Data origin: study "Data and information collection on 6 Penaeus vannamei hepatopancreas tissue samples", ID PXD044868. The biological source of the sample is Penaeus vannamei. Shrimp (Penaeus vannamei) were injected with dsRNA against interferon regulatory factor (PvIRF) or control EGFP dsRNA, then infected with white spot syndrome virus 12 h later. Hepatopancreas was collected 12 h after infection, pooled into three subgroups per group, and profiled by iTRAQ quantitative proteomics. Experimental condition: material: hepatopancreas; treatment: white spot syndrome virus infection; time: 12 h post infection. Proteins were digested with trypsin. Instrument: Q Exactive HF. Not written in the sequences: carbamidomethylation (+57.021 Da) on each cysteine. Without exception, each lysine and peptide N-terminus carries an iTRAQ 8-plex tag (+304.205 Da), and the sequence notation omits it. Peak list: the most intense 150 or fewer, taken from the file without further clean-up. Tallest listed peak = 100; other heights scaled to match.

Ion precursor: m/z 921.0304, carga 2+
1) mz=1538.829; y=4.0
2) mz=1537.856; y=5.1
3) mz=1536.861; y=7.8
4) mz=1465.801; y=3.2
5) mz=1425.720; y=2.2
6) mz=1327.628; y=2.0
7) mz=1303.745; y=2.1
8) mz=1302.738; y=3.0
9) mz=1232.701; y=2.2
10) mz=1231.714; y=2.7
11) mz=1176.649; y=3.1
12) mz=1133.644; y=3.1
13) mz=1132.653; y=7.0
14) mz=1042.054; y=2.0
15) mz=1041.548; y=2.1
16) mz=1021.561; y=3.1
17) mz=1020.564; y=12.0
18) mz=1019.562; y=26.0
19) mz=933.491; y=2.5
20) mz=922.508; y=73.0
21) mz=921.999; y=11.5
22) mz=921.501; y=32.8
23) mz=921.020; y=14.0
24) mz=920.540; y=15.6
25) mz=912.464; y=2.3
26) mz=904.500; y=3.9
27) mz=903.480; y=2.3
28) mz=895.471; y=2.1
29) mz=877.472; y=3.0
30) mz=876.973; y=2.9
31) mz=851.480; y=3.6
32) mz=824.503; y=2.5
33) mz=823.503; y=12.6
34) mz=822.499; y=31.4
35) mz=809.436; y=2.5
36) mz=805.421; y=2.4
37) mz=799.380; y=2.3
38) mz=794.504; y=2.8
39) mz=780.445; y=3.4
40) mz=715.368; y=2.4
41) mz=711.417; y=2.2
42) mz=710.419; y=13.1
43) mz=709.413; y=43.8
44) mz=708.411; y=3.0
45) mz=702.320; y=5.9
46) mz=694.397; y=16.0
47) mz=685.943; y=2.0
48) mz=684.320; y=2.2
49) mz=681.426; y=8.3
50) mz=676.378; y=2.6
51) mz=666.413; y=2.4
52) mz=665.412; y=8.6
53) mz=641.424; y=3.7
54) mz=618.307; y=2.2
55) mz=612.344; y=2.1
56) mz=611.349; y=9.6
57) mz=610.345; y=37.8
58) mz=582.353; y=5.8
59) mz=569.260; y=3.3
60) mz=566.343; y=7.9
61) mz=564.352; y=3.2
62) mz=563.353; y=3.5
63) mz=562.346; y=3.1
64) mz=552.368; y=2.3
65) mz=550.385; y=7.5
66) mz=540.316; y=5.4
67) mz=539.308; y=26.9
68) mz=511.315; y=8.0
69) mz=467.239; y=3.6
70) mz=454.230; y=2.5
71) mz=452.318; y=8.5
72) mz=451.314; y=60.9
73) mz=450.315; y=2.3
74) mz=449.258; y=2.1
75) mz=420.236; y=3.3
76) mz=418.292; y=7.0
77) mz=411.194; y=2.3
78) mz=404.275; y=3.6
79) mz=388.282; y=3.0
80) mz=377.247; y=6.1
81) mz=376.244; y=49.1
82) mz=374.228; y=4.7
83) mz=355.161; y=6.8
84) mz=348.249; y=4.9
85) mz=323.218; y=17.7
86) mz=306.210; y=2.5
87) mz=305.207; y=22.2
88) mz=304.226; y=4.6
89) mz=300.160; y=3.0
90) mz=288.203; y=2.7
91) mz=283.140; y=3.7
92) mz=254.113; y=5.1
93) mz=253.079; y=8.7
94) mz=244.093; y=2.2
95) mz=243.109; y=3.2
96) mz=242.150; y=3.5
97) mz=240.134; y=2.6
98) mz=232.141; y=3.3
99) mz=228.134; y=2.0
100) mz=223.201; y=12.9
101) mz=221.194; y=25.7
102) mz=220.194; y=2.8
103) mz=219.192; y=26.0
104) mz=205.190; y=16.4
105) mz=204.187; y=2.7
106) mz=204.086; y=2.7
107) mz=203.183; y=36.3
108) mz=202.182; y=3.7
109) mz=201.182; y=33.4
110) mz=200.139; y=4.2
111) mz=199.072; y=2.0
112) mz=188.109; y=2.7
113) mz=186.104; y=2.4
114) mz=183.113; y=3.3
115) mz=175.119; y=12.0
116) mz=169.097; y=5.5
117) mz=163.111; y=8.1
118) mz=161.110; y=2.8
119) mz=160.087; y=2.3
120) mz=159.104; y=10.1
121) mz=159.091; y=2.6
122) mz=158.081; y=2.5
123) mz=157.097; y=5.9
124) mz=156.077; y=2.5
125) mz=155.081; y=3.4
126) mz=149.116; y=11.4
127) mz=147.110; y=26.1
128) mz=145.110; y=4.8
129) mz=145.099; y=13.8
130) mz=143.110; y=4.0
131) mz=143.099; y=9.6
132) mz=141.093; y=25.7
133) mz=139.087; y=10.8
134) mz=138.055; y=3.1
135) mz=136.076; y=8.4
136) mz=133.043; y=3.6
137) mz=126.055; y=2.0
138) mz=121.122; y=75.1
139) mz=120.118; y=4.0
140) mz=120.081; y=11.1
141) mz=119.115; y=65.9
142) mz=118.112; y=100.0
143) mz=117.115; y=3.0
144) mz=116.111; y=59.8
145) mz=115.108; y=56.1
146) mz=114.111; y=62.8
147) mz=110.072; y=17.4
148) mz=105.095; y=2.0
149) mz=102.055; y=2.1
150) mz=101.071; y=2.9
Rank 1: AYAVLPAADVDK
Confidence: confident
Other candidates: n/a
Elemental formula: C70[13C]14H137N19[15N]2O24 | Precursor error: -5.1 ppm | Bonds covered: 10 of 11 | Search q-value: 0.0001 | Source protein: Protein containing Polysaccharide lyase family 8, central (C7M84_023749, A0A3R7QLT7) | Protein positions: 606-617 | Observed mass: 1840.046 Da | Specificity: one end was not made by the enzyme | Order taken from the database: P6-A7
Assigned peaks:
* 118.112 = reporter ion
* 121.122 = reporter ion
* 119.115 = reporter ion
* 114.111 = reporter ion
* 451.314 = y1
* 116.111 = reporter ion
* 115.108 = reporter ion
* 376.244 = b1
* 709.413 = b4
* 610.345 = b3
* 822.499 = b5
* 539.308 = b2
* 1019.562 = y7
* 710.419 = b4 M+1
* 823.503 = b5 M+1
* 1020.564 = y7 M+1
* 611.349 = b3 M+1
* 665.412 = y3
* 452.318 = y1 M+1
* 136.076 = imm Y
* 511.315 = a2
* 566.343 = y2
* 1132.653 = y8
* 355.161 = PAAD internal
* 377.247 = b1 M+1
* 582.353 = a3
* 540.316 = b2 M+1
* 348.249 = a1
* 120.118 = reporter ion
* 904.500 = y6-H2O
* 851.480 = y5
* 780.445 = y4
* 1465.801 = y11
* 1021.561 = y7 M+2
* 1176.649 = b9
* 117.115 = reporter ion
* 1302.738 = y10
* 794.504 = a5
* 1231.714 = y9
* 240.134 = PAA internal
* 824.503 = b5 M+2
* 454.230 = PAADV internal
* 666.413 = y3 M+1
* 711.417 = b4 M+2
* 1303.745 = y10 M+1